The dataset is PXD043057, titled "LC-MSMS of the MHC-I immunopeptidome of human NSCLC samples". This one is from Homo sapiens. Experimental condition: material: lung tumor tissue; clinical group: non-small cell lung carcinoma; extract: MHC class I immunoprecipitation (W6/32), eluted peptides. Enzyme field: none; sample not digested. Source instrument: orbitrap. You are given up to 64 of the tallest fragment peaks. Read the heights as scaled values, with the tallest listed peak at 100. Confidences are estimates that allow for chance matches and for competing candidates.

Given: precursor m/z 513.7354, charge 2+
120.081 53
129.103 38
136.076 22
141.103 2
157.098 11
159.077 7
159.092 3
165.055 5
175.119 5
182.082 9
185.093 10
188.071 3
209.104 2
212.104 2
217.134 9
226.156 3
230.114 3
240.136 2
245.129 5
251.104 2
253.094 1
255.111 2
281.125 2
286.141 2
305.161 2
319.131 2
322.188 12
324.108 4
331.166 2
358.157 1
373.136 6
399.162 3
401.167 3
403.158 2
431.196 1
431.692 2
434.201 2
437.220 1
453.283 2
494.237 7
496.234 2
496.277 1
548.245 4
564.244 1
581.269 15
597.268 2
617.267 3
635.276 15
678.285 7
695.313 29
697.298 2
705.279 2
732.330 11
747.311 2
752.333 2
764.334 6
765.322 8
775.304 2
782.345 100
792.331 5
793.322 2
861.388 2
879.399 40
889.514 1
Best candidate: FPSNSGDRF
Assignment confidence: 99%
Other possibilities: none in contention
Elemental formula: C45H63N13O15 | Monoisotopic mass: 1025.4567 Da | Precursor mass error: -0.4 ppm | Intensity explained: 62% | Source protein: Solute carrier family 35 member F5 (SLC35F5, Q8WV83) | Location: 288-296 | Organism: Homo sapiens | Neutral mass: 1025.456 Da
Peak labels: 120.081 = imm F; 157.098 = internal PS-CO; 185.093 = internal PS; 217.134 = a2; 245.129 = b2; 305.161 = y2-NH3; 322.188 = y2; 431.196 = b8++; 431.692 = y8-NH3++; 437.220 = y3; 494.237 = y4; 564.244 = y5-NH3; 581.269 = y5; 678.285 = y6-NH3; 695.313 = y6; 764.334 = y7-H2O; 765.322 = y7-NH3; 782.345 = y7; 861.388 = b8; 879.399 = y8